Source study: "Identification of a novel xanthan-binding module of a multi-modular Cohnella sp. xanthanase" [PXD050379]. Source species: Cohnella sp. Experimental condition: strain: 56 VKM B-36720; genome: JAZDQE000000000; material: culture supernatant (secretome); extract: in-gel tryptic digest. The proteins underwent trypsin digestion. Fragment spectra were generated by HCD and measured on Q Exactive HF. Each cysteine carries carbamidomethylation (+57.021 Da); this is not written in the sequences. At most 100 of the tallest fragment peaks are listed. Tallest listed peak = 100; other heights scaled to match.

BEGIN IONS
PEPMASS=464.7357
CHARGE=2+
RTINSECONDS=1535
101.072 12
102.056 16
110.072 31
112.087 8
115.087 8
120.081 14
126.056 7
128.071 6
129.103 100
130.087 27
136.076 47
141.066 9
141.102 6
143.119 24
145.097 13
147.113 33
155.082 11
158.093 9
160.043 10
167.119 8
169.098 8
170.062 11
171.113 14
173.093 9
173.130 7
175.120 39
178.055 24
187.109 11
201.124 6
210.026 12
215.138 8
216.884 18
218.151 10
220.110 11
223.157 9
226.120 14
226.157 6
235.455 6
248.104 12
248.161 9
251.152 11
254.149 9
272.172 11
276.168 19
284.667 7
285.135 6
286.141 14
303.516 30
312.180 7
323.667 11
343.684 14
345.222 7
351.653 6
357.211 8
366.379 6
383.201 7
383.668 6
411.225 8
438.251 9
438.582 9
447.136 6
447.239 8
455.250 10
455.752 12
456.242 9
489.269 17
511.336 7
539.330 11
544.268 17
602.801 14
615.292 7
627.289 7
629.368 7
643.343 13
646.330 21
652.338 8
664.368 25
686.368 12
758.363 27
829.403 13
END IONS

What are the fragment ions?
175.120 -> y1, 312.180 -> y2, 544.268 -> y4, 643.343 -> y5, 758.363 -> y6, 829.403 -> y7, 171.113 -> b2, 286.141 -> b3, 158.093 -> y1-NH3, 143.119 -> a2, 110.072 -> imm. H, 112.087 -> imm. R-NH3

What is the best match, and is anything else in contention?
VADVMTHR 90%

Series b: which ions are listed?
b2 and b3.

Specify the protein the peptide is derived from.
Tail sheath protein C-terminal domain-containing protein (DFP98_11137, A0A3D9JRB2, Cohnella phaseoli), residues 352 to 359.